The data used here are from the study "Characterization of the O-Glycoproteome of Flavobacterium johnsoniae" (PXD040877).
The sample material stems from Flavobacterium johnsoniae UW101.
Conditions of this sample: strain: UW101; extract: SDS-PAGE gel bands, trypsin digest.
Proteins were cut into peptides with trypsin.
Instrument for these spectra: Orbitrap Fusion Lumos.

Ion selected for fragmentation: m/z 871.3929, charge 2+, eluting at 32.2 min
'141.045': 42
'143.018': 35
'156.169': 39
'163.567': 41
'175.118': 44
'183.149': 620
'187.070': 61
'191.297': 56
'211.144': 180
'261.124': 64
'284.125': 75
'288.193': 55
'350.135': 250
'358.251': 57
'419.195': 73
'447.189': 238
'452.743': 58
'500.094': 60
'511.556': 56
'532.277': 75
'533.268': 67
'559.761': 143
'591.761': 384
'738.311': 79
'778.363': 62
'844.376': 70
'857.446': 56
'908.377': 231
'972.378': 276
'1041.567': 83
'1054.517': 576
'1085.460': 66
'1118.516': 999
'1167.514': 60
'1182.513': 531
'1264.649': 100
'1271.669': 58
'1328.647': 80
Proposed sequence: GEYPIPISM(+15.99)TEEM(+15.99)GR (confidence 99%)
Calculated mass: 1740.7699 Da
Explained intensity: 59%
Protein match: YD repeat protein (Fjoh_2667, A5FDH9)
Position in protein: 125-139
Species: Flavobacterium johnsoniae
Marked peaks:
175.118,y1
187.070,b2
350.135,b3
419.195,a4
447.189,b4
559.761,y10-64^2
591.761,y10^2
738.311,y6
778.363,y13^2
857.446,b8
908.377,y8-64
972.378,y8
1085.460,y9
1118.516,y10-64
1182.513,y10
1328.647,y12-64